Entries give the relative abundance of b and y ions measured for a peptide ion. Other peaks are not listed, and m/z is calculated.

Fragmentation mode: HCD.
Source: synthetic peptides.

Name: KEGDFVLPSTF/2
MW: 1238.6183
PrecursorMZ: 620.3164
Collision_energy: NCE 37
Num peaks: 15
166.086 100 y1
258.145 13 b2
267.134 79 y2
315.166 6 b3
354.166 9 y3
430.193 26 b4
451.219 45 y4
487.253 2 b9 2+
564.303 6 y5
577.262 21 b5
676.330 51 b6
789.414 50 b7
886.467 2 b8
973.499 3 b9
1074.547 1 b10

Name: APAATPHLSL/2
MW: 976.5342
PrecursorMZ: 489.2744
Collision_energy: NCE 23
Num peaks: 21
132.102 2 y1
169.097 23 b2
219.134 6 y2
240.134 12 b3
311.171 8 b4
323.669 6 b7 2+
332.218 3 y3
380.211 10 b8 2+
405.229 1 y8 2+
412.219 5 b5
423.727 13 b9 2+
453.756 100 y9 2+
469.277 4 y4
566.330 16 y5
646.331 7 b7
667.377 14 y6
738.414 17 y7
759.415 5 b8
809.452 42 y8
846.447 1 b9
906.504 4 y9

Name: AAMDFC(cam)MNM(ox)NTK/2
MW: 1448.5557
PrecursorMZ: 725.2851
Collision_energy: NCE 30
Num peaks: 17
143.081 34 b2
147.113 18 y1
248.160 4 y2
274.122 14 b3
362.203 16 y3
389.149 34 b4
457.680 4 y7 2+
509.239 19 y4
531.214 31 y8 2+
536.217 5 b5
623.282 50 y5
654.248 6 y10 2+
754.322 54 y6
914.353 100 y7
1061.421 56 y8
1176.448 70 y9
1307.489 13 y10